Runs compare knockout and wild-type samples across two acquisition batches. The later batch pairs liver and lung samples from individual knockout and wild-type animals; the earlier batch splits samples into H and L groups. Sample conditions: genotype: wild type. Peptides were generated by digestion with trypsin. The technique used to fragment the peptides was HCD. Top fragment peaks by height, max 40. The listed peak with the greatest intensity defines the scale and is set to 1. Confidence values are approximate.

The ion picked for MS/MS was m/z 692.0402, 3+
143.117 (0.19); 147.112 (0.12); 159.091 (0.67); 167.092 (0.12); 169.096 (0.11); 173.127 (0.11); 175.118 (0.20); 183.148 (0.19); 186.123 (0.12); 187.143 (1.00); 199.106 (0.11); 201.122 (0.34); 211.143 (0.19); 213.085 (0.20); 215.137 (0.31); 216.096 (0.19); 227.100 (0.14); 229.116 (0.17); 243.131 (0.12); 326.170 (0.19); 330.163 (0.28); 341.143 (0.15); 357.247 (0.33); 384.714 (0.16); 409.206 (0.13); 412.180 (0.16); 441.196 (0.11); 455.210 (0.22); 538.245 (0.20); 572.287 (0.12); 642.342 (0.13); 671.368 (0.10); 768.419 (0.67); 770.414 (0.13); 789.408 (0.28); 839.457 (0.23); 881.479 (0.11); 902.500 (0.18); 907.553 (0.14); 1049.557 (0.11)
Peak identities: 147.112 y1+ | 357.247 y3+ | 671.368 y6+ | 768.419 y7+ | 384.714 y7++ | 839.457 y8+ | 186.123 b1+ | 642.342 b5+ | 789.408 b6+ | 902.500 b7+ | 1049.557 b8+ | 412.180 b3-H2O+ | 341.143 internal-PEN | 159.091 imm W
Best candidate: [+57.0215]-KEDLVFIFWAPENAPLK
Conf.: 0.80
Lower-ranked matches: K[+57.0215]EDLVFIFWAPENAPLK (confidence 0.05)
Measured neutral mass: 2073.099 Da